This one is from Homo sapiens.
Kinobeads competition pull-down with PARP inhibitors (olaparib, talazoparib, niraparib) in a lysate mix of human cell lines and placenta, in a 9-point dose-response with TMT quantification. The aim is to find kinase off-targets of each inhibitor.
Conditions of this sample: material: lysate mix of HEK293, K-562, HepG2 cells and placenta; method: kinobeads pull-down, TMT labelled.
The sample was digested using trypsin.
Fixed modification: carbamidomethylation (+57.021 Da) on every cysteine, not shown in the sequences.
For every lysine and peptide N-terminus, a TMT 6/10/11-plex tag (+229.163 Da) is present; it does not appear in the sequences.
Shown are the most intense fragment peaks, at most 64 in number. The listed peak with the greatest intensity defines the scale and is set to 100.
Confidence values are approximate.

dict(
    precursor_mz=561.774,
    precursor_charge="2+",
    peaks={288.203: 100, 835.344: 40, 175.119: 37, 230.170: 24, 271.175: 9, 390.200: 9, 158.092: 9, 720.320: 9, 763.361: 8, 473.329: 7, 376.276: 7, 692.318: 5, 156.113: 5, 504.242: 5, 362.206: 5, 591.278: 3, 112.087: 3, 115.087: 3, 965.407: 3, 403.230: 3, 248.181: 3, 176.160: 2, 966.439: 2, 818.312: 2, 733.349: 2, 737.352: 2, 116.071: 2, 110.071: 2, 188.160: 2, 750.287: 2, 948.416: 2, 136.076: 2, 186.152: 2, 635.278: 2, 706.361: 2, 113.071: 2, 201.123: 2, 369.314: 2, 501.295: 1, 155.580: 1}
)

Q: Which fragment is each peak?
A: y1 (175.12), y2 (288.20), y3 (403.23), y6 (733.35), b1 (390.20), b2 (504.24), b3 (591.28), b4 (720.32), b5 (835.34), y1-NH3 (158.09), y2-NH3 (271.18), b5-NH3 (818.31), a1 (362.21), a4 (692.32), imm R-NH3 (112.09), tag ion (230.17)

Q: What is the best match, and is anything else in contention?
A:
  CNSEDIR | 0.99

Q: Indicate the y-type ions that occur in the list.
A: y1, y2, y3 and y6.

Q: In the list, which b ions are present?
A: b1, b2, b3, b4 and b5.